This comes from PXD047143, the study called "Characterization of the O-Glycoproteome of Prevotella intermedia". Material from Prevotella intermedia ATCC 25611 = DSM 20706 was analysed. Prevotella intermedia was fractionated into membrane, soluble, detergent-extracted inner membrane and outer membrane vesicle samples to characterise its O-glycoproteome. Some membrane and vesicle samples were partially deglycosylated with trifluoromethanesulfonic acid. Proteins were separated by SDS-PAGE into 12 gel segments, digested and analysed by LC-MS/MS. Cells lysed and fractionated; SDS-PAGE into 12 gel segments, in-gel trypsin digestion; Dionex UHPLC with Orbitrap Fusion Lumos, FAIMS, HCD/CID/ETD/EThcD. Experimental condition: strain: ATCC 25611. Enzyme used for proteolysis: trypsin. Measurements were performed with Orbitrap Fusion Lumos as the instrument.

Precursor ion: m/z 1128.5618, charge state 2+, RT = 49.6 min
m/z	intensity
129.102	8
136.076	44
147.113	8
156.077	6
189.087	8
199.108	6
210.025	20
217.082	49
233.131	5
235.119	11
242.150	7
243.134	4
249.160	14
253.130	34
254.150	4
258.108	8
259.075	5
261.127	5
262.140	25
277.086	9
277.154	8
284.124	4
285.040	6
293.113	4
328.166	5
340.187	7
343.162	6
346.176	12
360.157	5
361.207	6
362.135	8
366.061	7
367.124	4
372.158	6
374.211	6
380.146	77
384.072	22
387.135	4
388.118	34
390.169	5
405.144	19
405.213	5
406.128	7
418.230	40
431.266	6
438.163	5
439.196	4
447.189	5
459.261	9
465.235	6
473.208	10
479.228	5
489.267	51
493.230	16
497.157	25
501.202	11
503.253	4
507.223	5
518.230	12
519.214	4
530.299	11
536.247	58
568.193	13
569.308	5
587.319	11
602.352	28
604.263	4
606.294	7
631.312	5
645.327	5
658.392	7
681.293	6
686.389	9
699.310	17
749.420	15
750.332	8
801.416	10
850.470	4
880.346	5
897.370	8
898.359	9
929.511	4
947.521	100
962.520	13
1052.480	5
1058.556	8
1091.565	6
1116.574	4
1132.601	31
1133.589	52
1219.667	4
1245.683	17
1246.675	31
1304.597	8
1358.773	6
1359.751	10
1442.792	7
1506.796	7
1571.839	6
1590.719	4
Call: SEYIQEM[+15.9949]IIGQ[+0.9840]PTFLAGVDK (90%)
Intensity explained: 63%
Bonds covered: 16 of 19
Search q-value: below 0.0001
Organism: Prevotella intermedia
Labelled peaks:
947.521	y9
380.146	b3
1133.589	y11
489.267	y5
217.082	b2
136.076	Y immonium
418.230	y4
1246.675	y12
602.352	y6
262.140	y2
405.144	internal QEM[+15.9949]
493.230	b4
749.420	y7
249.160	internal YI-CO
346.176	internal PTF
518.230	internal IQEM[+15.9949]
587.319	internal PTFLAG
530.299	internal PTFLA
1359.751	y13
277.086	internal EM[+15.9949]
459.261	internal PTFL
1058.556	y10-H2O
189.087	a2
362.135	b3-H2O
897.370	b7
147.113	y1
258.108	internal QE
277.154	internal YI
129.102	y1-H2O
750.332	b6
1506.796	y14
242.150	internal IQ
1442.792	y14-CH4SO
343.162	internal AGVD
199.108	internal PT
372.158	internal EM[+15.9949]I-H2O
465.235	a4
1571.839	y15-CH4SO
374.211	internal M[+15.9949]II
361.207	y3
233.131	internal M[+15.9949]I-CO
880.346	b7-NH3
328.166	internal PTF-H2O
390.169	internal EM[+15.9949]I
259.075	internal EM[+15.9949]-H2O
261.127	internal M[+15.9949]I
405.213	internal YIQ
929.511	y9-H2O
850.470	y8
503.253	internal EM[+15.9949]II
604.263	b5-NH3
387.135	internal QEM[+15.9949]-H2O
293.113	internal EY
284.124	internal GQ[+0.9840]P